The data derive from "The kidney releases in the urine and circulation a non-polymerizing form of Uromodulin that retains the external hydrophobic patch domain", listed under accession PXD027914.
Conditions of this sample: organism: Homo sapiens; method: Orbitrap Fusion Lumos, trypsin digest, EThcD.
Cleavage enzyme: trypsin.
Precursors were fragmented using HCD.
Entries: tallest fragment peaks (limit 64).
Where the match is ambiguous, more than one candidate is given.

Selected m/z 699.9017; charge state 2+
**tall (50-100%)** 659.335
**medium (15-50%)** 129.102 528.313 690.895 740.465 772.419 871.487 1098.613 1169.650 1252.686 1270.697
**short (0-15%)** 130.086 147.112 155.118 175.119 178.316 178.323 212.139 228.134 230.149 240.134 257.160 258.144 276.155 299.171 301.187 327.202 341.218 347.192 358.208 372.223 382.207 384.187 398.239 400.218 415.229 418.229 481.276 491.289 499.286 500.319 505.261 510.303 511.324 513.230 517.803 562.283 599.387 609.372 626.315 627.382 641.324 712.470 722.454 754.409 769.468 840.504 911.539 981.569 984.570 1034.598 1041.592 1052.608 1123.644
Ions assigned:
147.112: y1+ +K
276.155: y2+ +E
347.192: y3+ +A
418.229: y4+ +A
505.261: y5+ +S
562.283: y6+ +G
659.335: y7+ +P
772.419: y8+ +L
871.487: y9+ +V
984.570: y10+ +I
1041.592: y11+ +G
1098.613: y12+ +G
1169.650: y13+ +A
1270.697: y14+ +T
230.149: b2+ +KT
301.187: b3+ +A
358.208: b4+ +G
415.229: b5+ +G
528.313: b6+ +I
627.382: b7+ +V
740.465: b8+ +L
981.569: b11+ +PGS
491.289: b11++
1052.608: b12+ +A
1123.644: b13+ +A
1252.686: b14+ +E
129.102: y1-H2O+
130.086: y1-NH3+
258.144: y2-H2O+
400.218: y4-H2O+
641.324: y7-H2O+
754.409: y8-H2O+
212.139: b2-H2O+
510.303: b6-H2O+
609.372: b7-H2O+
722.454: b8-H2O+
1034.598: b12-H2O+
517.803: b12-H2O++
500.319: a6+
599.387: a7+
712.470: a8+
690.895: prec-H2O++
228.134: internal GGI
299.171: internal AGGI
327.202: internal GGIV
384.187: internal PGSAA
513.230: internal PGSAAE
Leading candidate: KTAGGIVLPGSAAEK [99%]
PTMs: none; Calculated monoisotopic mass: 1397.7878 Da; Bond coverage: 14 of 14; Measured neutral mass: 1397.789 Da; Residues whose order the peaks leave open: none